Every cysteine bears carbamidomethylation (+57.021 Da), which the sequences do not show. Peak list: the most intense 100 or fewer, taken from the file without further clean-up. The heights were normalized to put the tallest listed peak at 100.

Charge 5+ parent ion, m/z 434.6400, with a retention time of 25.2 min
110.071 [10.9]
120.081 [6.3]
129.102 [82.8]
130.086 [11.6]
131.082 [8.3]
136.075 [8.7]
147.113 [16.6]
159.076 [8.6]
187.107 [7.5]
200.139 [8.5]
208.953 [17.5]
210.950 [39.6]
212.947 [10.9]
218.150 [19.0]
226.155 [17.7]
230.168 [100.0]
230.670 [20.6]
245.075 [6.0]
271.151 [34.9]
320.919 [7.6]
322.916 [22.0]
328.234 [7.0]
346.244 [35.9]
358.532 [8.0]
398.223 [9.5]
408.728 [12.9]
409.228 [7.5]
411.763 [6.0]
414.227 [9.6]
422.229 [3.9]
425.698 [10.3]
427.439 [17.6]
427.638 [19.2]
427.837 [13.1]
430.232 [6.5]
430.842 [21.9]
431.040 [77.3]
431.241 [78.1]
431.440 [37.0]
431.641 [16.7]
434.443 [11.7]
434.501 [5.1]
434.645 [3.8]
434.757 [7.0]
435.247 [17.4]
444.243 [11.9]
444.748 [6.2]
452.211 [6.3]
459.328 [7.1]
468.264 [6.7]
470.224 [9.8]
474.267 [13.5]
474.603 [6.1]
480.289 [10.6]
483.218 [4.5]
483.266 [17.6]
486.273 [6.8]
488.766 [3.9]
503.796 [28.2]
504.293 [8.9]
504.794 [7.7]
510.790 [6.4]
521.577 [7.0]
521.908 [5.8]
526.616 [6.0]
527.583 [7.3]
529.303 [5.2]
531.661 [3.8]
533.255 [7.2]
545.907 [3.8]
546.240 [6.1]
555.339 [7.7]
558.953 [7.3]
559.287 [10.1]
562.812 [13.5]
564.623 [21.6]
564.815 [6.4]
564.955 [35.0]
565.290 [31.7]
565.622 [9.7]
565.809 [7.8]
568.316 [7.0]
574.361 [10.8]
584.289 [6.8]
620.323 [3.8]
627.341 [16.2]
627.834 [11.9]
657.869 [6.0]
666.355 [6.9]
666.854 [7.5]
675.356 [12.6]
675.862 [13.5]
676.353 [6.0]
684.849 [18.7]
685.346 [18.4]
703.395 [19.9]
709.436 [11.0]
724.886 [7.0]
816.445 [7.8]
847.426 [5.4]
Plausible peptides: {"Q(deam)EKTPKTPKGPSSVEDIKAK": "95%"}
Mods: deamidation on Q1
Precursor error: -2.4 ppm
Source protein: Nucleophosmin (NPM1, P06748)
Protein positions: 231-250
Marked peaks: y1-H2O (129.102), y1-NH3 (130.086), y1 (147.113), y2-H2O (200.139), y2 (218.150), y4^2 (230.168), y4^2 iso1 (230.670), y3-H2O (328.234), y3 (346.244), y10^3 (358.532), precursor-H2O^5 (431.040), precursor-NH3^5 (431.241), precursor-NH3^5 iso1 (431.440), precursor-NH3^5 iso2 (431.641), y4 (459.328), b4-H2O (470.224), y14^3 (486.273), y9^2 (488.766), y11^2 (565.809), y5 (574.361), b13-H2O^2 (675.356), b13-H2O^2 iso1 (675.862), y6 (703.395), b14-H2O^2 (724.886), b16-NH3^2 (847.426)

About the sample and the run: Species sampled: Homo sapiens. For digestion, trypsin was used. Dissociation method: HCD.